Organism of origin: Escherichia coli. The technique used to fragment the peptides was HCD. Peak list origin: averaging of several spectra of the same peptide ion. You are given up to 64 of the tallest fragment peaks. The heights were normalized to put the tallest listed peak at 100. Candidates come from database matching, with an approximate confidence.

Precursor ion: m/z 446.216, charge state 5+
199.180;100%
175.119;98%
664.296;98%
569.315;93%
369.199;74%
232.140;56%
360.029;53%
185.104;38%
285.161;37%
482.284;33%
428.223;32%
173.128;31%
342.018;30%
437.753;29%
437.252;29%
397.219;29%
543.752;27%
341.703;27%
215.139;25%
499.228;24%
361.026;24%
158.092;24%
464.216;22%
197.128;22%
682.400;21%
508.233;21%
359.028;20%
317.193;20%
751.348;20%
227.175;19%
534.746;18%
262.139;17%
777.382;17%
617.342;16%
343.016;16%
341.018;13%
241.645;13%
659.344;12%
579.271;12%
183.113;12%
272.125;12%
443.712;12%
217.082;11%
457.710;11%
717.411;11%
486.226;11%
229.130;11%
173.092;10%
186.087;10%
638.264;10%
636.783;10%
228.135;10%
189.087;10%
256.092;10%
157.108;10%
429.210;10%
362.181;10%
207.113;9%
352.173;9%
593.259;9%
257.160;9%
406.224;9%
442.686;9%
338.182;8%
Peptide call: LNDDRHYTAADGSEISLHGR
P(correct): 99%
Modifications: none; Elemental formula: C92H143N31O34; Monoisotopic mass: 2226.0414 Da; Bond coverage: 14 of 19; Source protein: Malate synthase G (glcB, P37330); Species: Escherichia coli
Labelled peaks:
199.180;100% none
175.119;98% y1
664.296;98% none
569.315;93% y5
369.199;74% y3
232.140;56% y2
360.029;53% none
185.104;38% y3²⁺
285.161;37% y5²⁺
482.284;33% y4
428.223;32% none
173.128;31% none
342.018;30% none
437.753;29% none
437.252;29% none
397.219;29% y7-H2O²⁺
543.752;27% b9²⁺
341.703;27% y6²⁺
215.139;25% none
499.228;24% b8-H2O²⁺
361.026;24% none
158.092;24% y1-NH3
464.216;22% none
197.128;22% none
682.400;21% y6
508.233;21% b8²⁺
359.028;20% none
317.193;20% none
751.348;20% b6
227.175;19% none
534.746;18% b9-H2O²⁺
262.139;17% none
777.382;17% none
617.342;16% none
343.016;16% none
341.018;13% none
241.645;13% y4²⁺
659.344;12% none
579.271;12% b10²⁺
183.113;12% none
272.125;12% none
443.712;12% none
217.082;11% SE internal
457.710;11% b7²⁺
717.411;11% none
486.226;11% none
229.130;11% none
173.092;10% TA internal
186.087;10% none
638.264;10% none
636.783;10% b11²⁺
228.135;10% b2
189.087;10% SE-CO internal
256.092;10% none
157.108;10% y1-H2O
429.210;10% none
362.181;10% none
207.113;9% none
352.173;9% y3-NH3
593.259;9% none
257.160;9% none
406.224;9% y7²⁺
442.686;9% none
338.182;8% SLH internal